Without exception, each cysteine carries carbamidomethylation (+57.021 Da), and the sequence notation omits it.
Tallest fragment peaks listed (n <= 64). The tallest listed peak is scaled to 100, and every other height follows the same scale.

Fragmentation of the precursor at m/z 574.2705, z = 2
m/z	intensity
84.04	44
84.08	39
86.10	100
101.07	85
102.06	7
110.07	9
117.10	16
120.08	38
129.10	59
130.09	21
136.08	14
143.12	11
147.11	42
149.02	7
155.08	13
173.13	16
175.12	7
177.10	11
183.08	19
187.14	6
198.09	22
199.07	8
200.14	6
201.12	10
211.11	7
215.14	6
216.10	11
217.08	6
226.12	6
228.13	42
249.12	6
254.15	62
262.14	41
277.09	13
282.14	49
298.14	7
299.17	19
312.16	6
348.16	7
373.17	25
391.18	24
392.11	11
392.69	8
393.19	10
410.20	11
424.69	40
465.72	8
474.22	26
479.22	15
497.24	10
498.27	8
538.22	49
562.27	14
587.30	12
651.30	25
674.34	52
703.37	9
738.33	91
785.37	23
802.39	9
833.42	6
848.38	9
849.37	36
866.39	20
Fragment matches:
* 84.04 = a1
* 84.08 = K-NH3 immonium
* 86.10 = L/I immonium
* 101.07 = Q immonium
* 102.06 = E immonium
* 129.10 = y1-H2O
* 130.09 = y1-NH3
* 147.11 = y1
* 155.08 = a2
* 173.13 = SI-CO internal
* 183.08 = b2
* 198.09 = QS-H2O internal
* 200.14 = VQ-CO internal
* 201.12 = SI internal
* 216.10 = QS internal
* 228.13 = VQ internal
* 254.15 = a3
* 262.14 = y2
* 277.09 = M[Oxidation]E internal
* 282.14 = b3
* 299.17 = AVQ internal
* 348.16 = SIM[Oxidation] internal
* 373.17 = y3-H2O
* 391.18 = y3
* 392.11 = M[Oxidation]ED internal
* 410.20 = b4
* 424.69 = y7-H2O(2+)
* 474.22 = y4-CH4SO
* 479.22 = b5-H2O
* 497.24 = b5
* 538.22 = y4
* 587.30 = y5-CH4SO
* 651.30 = y5
* 674.34 = y6-CH4SO
* 738.33 = y6
* 802.39 = y7-CH4SO
* 848.38 = y7-H2O
* 849.37 = y7-NH3
* 866.39 = y7
First choice: [Gln->pyro-Glu]-QAVQSIM[Oxidation]EDK
Est. probability: 99%
Modifications: cyclisation to pyroglutamate on the N-terminus and oxidation on M7
Mass error: +3.3 ppm
Explained intensity: 82%
Bond coverage: 8 of 9
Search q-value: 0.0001
Source protein: Phosphoribosylamine--glycine ligase (purD, A3DEU8)
Position in protein: 164-173
Protein's organism: Acetivibrio thermocellus
Residues whose order the peaks leave open: Q1-A2

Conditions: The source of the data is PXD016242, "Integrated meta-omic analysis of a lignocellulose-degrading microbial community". The sample: organism: SEM1b microbial consortium (Ruminiclostridium thermocellum, Coprothermobacter proteolyticus, Methanothermobacter thermautotrophicus and others); material: cells from culture; medium: spruce cellulose medium; time: 23 h. Enzymatic digestion was performed using trypsin. The mass spectrometer used was Q Exactive, with HCD as the fragmentation method.